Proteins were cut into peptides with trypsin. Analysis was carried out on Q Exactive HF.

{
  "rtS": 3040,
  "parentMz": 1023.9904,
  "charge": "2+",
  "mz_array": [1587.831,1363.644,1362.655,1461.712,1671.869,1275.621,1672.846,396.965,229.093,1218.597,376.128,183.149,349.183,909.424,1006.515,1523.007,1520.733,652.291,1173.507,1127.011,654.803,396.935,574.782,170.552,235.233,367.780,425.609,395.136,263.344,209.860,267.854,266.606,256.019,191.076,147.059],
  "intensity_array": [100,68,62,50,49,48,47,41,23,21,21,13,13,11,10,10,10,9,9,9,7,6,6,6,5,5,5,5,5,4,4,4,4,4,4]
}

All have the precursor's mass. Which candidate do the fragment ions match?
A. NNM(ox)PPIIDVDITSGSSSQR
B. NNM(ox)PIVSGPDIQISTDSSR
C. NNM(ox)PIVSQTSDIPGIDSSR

NNM(ox)PIVSGPDIQISTDSSR (B). Matched ions (b and y): 3 for A, 10 for B and 7 for C.

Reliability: confident
Explained peaks:
| m/z | ion |
|---|---|
| 229.093 | b2 |
| 349.183 | y3 |
| 376.128 | b3 |
| 652.291 | y6 |
| 1006.515 | y9 |
| 1218.597 | y11 |
| 1275.621 | y12 |
| 1362.655 | y13 |
| 1461.712 | y14 |
| 1671.869 | y16 |